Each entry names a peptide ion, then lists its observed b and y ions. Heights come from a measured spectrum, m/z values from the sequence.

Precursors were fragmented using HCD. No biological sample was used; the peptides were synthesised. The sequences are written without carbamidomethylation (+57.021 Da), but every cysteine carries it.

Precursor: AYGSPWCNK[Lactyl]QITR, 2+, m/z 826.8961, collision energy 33
[175.119 32] y1
[235.108 46] b2
[276.167 30] y2
[292.129 30] b3
[379.161 6] b4
[389.251 20] y3
[476.214 100] b5
[517.309 23] y4
[709.846 6] y11^2+
[717.425 18] y5
[831.468 44] y6
[1418.685 9] y11

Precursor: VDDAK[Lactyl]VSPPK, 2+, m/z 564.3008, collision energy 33
[147.113 8] y1
[215.103 20] b2
[244.166 23] y2
[330.130 17] b3
[341.218 100] y3
[364.221 2] y6^2+
[399.740 1] y7^2+
[401.167 4] b4
[428.250 44] y4
[527.319 24] y5
[601.283 8] b5
[727.435 23] y6
[798.472 20] y7
[913.499 46] y8
[1028.526 52] y9

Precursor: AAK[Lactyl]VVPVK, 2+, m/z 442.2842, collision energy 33
[143.081 13] b2
[147.113 29] y1
[246.181 8] y2
[343.198 39] b3
[343.234 100] y3
[371.247 4] y6^2+
[406.766 3] y7^2+
[442.266 11] b4
[442.302 25] y4
[541.334 3] b5
[541.371 23] y5
[638.387 1] b6
[741.487 17] y6
[812.524 5] y7

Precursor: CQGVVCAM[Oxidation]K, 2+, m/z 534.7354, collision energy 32
[147.113 48] y1
[289.096 1] b2
[294.148 28] y2
[346.118 100] b3
[365.185 26] y3
[445.186 10] b4
[544.255 9] b5
[624.284 2] y5
[704.285 1] b6
[775.323 1] b7
[780.374 28] y7